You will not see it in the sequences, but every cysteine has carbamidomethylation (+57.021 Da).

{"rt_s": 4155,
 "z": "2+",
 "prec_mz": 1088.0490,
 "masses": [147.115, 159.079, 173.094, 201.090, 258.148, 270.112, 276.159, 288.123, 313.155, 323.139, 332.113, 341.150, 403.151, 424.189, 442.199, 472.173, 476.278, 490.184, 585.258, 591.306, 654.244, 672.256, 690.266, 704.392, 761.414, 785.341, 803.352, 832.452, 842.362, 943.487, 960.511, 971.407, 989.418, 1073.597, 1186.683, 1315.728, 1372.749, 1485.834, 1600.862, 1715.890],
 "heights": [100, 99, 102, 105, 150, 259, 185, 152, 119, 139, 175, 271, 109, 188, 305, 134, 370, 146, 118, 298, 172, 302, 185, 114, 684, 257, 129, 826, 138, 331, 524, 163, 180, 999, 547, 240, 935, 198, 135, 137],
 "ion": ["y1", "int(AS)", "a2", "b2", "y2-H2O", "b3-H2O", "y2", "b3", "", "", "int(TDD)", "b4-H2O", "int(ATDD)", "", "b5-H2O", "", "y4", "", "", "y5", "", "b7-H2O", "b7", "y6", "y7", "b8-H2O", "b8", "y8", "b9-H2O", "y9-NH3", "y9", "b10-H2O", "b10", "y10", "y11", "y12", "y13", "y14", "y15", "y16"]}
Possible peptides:
1. EASATDDLGEILQAGLDSIEK	99%
Precursor mass error: +11.2 ppm | Explained intensity: 91% | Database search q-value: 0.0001 | Observed mass: 2174.083 Da | Residues the ladder does not order: E1-A2, A4-T5, S18-I19

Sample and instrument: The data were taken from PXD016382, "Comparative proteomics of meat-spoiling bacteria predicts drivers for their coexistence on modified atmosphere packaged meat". Experimental condition: material: bacterial cells; medium: meat simulation medium; time: exponential growth phase. Peptides were generated by digestion with trypsin. The mass spectrometer used was Q Exactive HF-X, with HCD as the fragmentation method.